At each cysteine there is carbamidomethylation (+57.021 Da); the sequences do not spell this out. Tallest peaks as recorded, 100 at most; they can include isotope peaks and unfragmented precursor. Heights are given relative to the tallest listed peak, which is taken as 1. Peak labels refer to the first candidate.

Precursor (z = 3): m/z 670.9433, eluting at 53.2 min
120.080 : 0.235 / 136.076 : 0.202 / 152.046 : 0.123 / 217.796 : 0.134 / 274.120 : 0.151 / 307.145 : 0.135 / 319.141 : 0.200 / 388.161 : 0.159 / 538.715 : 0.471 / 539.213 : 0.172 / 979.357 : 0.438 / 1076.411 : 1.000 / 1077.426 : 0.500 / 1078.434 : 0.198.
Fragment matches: imm(F) at 120.080, imm(Y) at 136.076, y2 at 307.145, b3 at 319.141, y8(2+) at 538.715, y8(2+)+i at 539.213, y7 at 979.357, y8 at 1076.411
Best candidate: NGFCLNTQPGYECYCK [90%]
Mods: only the fixed ones | Calculated monoisotopic mass: 2009.8070 Da | Share of listed intensity explained: 69% | Bonds covered: 4 of 15 | Precursor neutral mass: 2009.808 Da

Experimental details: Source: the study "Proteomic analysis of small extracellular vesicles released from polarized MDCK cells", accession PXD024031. Sample source (organism): Canis lupus familiaris. Sample details: strain: MDCK; material: small extracellular vesicles (100,000 g pellet) from conditioned medium; medium: culture medium without fetal bovine serum. Cleaved with trypsin. MS used: Q Exactive.